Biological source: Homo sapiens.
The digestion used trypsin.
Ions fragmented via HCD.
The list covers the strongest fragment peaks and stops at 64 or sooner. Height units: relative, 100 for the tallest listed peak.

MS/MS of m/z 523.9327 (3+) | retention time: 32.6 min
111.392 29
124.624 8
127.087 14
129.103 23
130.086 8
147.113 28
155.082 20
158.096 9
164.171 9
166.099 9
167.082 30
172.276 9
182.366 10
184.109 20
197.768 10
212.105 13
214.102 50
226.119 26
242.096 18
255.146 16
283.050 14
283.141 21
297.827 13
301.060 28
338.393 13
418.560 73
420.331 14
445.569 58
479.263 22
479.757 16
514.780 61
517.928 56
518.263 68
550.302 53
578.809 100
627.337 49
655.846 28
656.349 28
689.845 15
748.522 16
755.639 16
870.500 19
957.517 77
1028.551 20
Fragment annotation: 147.113 y1 | 957.517 y9 | 479.263 y9^2 | 1028.551 y10 | 514.780 y10^2 | 550.302 y11^2 | 578.809 y12^2 | 627.337 y13^2 | 418.560 y13^3 | 655.846 y14^2 | 129.103 y1-18 | 130.086 y1-17 | 242.096 b2-18 | 517.928 precursor-18^3 | 518.263 precursor-17^3 | 127.087 internal-GP-28 | 155.082 internal-GP | 184.109 internal-PN-28 | 212.105 internal-PN | 226.119 internal-PGA | 283.141 internal-GPGA | 656.349 y14^2 M+1
ID: QMGPGAASGGERPNLK (0.90)
Calculated mass: 1568.7729 Da; Error: +2.1 ppm; Matched intensity: 67%; Source protein: Putative Ras-related protein Rab-1C (RAB1C, Q92928); Protein positions: 172-187; Measured neutral mass: 1568.776 Da